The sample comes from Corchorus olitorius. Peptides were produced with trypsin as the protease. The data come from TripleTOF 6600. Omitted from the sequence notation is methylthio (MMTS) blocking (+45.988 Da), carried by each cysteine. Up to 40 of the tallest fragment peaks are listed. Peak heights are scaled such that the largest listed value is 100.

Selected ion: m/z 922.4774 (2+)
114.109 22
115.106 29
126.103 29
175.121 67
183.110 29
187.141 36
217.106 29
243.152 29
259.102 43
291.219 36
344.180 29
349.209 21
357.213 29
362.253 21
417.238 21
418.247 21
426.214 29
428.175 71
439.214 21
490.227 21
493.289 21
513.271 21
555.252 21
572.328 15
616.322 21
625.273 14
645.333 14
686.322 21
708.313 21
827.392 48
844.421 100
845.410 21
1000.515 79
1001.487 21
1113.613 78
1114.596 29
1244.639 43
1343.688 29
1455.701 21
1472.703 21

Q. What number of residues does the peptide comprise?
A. A total of 17 residues.

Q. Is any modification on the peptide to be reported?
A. None.

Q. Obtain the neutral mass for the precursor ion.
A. Result 1842.940 Da; calc: (m/z − 1.00728) × 2.

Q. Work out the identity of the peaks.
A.
b8	844.421
b10	1000.515
y10	1113.613
internal PNTD	428.175
y1	175.121
b8-17	827.392
b3	259.102
y11	1244.639
y12	1343.688
y3	417.238
b8 M+1	845.410
y13-17	1455.701
y13	1472.703

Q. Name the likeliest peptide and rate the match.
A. GSNIEVMLGVPNTDLER 0.90

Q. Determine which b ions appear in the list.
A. b3, b8 and b10.